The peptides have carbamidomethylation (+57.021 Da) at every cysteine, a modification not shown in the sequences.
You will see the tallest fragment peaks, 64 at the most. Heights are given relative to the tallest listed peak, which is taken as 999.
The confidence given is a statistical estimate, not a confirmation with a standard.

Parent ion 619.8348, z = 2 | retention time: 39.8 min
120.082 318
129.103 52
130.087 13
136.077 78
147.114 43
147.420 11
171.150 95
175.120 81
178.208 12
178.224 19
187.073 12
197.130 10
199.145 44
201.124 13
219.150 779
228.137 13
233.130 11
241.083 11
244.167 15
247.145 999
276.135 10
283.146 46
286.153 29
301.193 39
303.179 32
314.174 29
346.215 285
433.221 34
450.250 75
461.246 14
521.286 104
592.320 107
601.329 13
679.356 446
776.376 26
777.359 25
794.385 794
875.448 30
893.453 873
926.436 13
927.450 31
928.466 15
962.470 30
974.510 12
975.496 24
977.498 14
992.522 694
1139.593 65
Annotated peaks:
m/z 175.120: y1 +R
m/z 303.179: y2 +Q
m/z 450.250: y3 +F
m/z 521.286: y4 +A
m/z 592.320: y5 +A
m/z 679.356: y6 +S
m/z 794.385: y7 +D
m/z 893.453: y8 +V
m/z 992.522: y9 +V
m/z 1139.593: y10 +F
m/z 247.145: b2 +VF
m/z 346.215: b3 +V
m/z 286.153: y2-NH3
m/z 433.221: y3-NH3
m/z 776.376: y7-H2O
m/z 777.359: y7-NH3
m/z 875.448: y8-H2O
m/z 974.510: y9-H2O
m/z 975.496: y9-NH3
m/z 219.150: a2
m/z 171.150: internal VV-CO
m/z 199.145: internal VV
m/z 276.135: internal FQ
m/z 314.174: internal VVD
m/z 461.246: internal FVVD
m/z 120.082: imm. F
Proposed peptide: VFVVDSAAFQR [very high, 99%]
Calculated mass: 1237.6455 Da
Precursor error: +7.7 ppm
Intensity explained: 92%
Backbone bonds with an ion: 10 of 10
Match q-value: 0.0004
Peptide ends: one end was not made by the enzyme

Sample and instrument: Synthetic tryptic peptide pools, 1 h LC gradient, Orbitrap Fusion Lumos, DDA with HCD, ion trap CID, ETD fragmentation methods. Ions fragmented via HCD. Origin: chemical peptide synthesis.